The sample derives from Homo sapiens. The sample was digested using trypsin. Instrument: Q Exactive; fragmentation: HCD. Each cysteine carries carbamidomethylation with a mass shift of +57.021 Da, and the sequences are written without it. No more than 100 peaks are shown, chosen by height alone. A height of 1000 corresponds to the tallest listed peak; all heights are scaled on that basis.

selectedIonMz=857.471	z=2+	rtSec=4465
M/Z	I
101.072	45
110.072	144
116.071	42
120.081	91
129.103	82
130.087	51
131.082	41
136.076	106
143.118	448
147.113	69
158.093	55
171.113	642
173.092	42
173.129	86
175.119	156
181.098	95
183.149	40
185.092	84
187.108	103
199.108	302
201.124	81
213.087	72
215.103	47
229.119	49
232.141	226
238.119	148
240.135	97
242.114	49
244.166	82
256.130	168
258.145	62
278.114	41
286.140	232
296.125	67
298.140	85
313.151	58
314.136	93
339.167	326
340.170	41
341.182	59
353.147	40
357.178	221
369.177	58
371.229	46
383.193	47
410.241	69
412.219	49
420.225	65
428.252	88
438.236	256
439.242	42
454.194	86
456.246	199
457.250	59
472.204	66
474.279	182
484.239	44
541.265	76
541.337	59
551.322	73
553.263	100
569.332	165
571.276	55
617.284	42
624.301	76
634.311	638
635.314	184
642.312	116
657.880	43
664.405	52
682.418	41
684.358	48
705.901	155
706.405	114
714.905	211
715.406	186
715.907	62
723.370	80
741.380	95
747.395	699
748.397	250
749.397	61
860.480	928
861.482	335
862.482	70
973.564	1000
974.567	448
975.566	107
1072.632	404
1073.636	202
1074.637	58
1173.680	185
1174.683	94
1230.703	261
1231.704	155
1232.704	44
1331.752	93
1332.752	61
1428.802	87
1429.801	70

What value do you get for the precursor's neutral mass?
First m/z − 1.00728, then × 2: 1712.927 Da.

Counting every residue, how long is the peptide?
Number of residues: 15.

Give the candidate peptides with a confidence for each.
GLDPTGTVILLCK(+114.04)GR
Probability correct: 99%
Other possibilities: n/a

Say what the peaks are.
175.119 is y1; 232.141 is y2; 474.279 is y3; 634.311 is y4; 747.395 is y5; 860.480 is y6; 973.564 is y7; 1072.632 is y8; 1173.680 is y9; 1230.703 is y10; 1331.752 is y11; 1428.802 is y12; 714.905 is y12++; 171.113 is b2; 286.140 is b3; 383.193 is b4; 484.239 is b5; 541.265 is b6; 642.312 is b7; 741.380 is b8; 158.093 is y1-NH3; 617.284 is y4-NH3; 705.901 is y12-H2O++; 624.301 is b7-H2O; 723.370 is b8-H2O; 143.118 is a2; 258.145 is a3; 456.246 is a5; 173.129 is int(TV-CO); 181.098 is int(PT-H2O); 185.092 is int(DP-CO); 199.108 is int(PT); 201.124 is int(TV); 213.087 is int(DP); 229.119 is int(LD); 238.119 is int(PTG-H2O); 256.130 is int(PTG); 296.125 is int(DPT-H2O); 314.136 is int(DPT); 357.178 is int(PTGT); 371.229 is int(GTVI); 569.332 is int(PTGTVI); 457.250 is a5 isotope; 635.314 is y4 isotope; 706.405 is y12-H2O++ isotope; 715.406 is y12++ isotope; 715.907 is y12++ 2nd isotope; 748.397 is y5 isotope; 749.397 is y5 2nd isotope; 861.482 is y6 isotope; 862.482 is y6 2nd isotope; 974.567 is y7 isotope; 975.566 is y7 2nd isotope; 1073.636 is y8 isotope; 1074.637 is y8 2nd isotope; 1174.683 is y9 isotope; 1231.704 is y10 isotope; 1232.704 is y10 2nd isotope; 1332.752 is y11 isotope; 1429.801 is y12 isotope

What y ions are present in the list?
y1, y2, y3, y4, y5, y6, y7, y8, y9, y10, y11 and y12.